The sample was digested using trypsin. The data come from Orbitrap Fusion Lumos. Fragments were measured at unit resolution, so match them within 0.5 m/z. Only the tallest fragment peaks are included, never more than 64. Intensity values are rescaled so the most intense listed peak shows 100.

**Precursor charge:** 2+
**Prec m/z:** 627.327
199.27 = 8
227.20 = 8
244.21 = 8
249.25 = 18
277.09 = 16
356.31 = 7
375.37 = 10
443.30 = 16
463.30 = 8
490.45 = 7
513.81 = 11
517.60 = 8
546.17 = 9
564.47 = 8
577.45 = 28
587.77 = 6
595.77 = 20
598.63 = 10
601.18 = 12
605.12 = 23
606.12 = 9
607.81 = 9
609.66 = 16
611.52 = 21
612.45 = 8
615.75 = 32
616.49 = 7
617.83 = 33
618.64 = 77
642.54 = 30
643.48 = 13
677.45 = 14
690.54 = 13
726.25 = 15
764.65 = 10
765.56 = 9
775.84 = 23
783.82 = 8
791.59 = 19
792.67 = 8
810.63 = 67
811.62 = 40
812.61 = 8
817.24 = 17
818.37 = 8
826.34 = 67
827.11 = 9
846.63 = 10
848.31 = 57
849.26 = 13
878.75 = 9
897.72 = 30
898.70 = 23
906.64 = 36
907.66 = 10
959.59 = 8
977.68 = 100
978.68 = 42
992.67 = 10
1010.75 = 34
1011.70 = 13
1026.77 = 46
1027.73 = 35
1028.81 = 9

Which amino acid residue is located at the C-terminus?
K, lysine.

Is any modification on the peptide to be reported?
Yes - oxidation on M8.

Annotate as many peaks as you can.
244.21 [y2+]; 249.25 [a2+]; 463.30 [b4+]; 490.45 [y4+]; 546.17 [y10++]; 564.47 [b5+]; 577.45 [y5+]; 618.64 [precursor-H2O++]; 677.45 [b6+]; 690.54 [y6+]; 764.65 [b7+]; 791.59 [y7+]; 792.67 [y7+ M+1]; 906.64 [y8+]; 907.66 [y8+ M+1]; 977.68 [y9+]; 978.68 [y9+ M+1]; 992.67 [b9-H2O+]; 1010.75 [b9+]; 1011.70 [b9+ M+1]

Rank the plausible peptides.
YLADTLSM(ox)VPK
Match confidence: 99%
Other possibilities: -

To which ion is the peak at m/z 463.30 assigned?
At m/z 463.30 the ion is b4+, which denotes the first 4 residues (YLAD), charge 1+.

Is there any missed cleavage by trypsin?
No.